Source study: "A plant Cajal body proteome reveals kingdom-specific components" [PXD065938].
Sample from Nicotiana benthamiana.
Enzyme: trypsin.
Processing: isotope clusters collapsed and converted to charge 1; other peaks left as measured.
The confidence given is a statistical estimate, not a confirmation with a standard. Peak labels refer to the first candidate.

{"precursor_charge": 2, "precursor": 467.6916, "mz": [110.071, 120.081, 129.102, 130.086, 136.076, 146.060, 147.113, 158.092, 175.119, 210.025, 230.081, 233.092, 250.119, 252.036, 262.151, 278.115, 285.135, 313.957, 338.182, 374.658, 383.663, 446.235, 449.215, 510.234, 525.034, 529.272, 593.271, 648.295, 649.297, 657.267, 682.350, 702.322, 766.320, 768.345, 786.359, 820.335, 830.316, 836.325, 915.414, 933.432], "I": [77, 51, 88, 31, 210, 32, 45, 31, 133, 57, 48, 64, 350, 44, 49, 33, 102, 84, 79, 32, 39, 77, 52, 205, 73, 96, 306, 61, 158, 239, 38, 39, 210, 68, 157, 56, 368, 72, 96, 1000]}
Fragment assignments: 175.119 is y1 +R; 262.151 is y2 +S; 510.234 is y4 +TM[+15.9949]; 657.267 is y5 +M[+15.9949]; 820.335 is y6 +Y; 278.115 is b2 +NY; 158.092 is y1-NH3; 446.235 is y4-CH4SO; 593.271 is y5-CH4SO; 250.119 is a2; 136.076 is imm. Y
Possible identities: {"NYM[+15.9949]TM[+15.9949]SR": "99%"}
Modifications: oxidation on M3 and oxidation on M5; Molecular formula: C36H59N11O14S2; Calculated monoisotopic mass: 933.3684 Da; Explained intensity: 33%; Backbone bonds with an ion: 5 of 6; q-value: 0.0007; Precursor neutral mass: 933.369 Da; Order taken from the database: T4-M5